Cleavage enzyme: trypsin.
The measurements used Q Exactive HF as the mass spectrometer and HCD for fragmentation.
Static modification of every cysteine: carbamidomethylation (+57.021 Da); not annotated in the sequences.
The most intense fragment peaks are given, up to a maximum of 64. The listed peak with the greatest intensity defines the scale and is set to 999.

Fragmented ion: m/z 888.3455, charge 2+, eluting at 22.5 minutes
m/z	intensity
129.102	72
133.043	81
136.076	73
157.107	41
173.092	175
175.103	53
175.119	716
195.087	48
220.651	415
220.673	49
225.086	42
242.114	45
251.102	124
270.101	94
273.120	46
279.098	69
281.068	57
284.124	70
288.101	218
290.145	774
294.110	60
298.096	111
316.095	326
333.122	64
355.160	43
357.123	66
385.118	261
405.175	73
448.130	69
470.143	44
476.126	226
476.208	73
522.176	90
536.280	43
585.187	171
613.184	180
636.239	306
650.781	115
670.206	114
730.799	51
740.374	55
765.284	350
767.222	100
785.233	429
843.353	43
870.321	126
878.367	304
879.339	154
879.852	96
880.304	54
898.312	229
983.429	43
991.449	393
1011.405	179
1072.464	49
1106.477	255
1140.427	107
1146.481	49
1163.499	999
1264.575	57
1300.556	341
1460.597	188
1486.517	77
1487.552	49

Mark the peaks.
175.119 (y1), 290.145 (y2), 405.175 (y3), 476.208 (y4), 636.239 (y5), 765.284 (y6), 878.367 (y7), 991.449 (y8), 1106.477 (y9), 1163.499 (y10), 1300.556 (y11), 650.781 (y11²⁺), 1460.597 (y12), 730.799 (y12²⁺), 316.095 (b2), 476.126 (b3), 613.184 (b4), 670.206 (b5), 785.233 (b6), 898.312 (b7), 1011.405 (b8), 157.107 (y1-H2O), 273.120 (y2-NH3), 1146.481 (y10-NH3), 767.222 (b6-H2O), 880.304 (b7-H2O), 288.101 (a2), 448.130 (a3), 585.187 (a4), 870.321 (a7), 879.339 (p-H2O²⁺), 195.087 (internal HG), 270.101 (internal CH-CO), 298.096 (internal CH), 470.143 (internal CHGD), 133.043 (imm C(cam))

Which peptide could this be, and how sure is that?
(+26)-ECCHGDLLECADDR (0.90)

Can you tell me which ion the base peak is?
m/z 1163.499 is y10: the last 10 residues (GDLLECADDR), charge 1+.

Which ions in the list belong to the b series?
b2, b3, b4, b5, b6, b7 and b8.

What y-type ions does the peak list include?
y1, y2, y3, y4, y5, y6, y7, y8, y9, y10, y11 and y12.

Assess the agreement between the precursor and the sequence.
m/z calculated: 888.3427. Resulting error: +3.1 ppm.